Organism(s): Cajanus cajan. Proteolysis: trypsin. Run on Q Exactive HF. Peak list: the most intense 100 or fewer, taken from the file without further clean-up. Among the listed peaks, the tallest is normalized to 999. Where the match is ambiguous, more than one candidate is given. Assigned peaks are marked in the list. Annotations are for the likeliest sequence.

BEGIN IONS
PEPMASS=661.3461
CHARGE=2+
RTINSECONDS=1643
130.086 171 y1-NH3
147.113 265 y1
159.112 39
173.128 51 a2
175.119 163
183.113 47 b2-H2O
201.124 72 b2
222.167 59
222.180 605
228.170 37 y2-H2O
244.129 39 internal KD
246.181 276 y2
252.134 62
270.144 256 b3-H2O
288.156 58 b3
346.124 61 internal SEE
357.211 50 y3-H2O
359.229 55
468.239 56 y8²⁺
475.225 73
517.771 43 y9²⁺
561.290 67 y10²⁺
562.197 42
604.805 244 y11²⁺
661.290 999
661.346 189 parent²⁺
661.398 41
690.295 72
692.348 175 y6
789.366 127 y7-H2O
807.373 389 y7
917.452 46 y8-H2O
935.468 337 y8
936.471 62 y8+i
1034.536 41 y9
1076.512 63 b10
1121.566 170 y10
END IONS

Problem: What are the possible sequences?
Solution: LSSVKDTSEEVK
Posterior probability: 0.99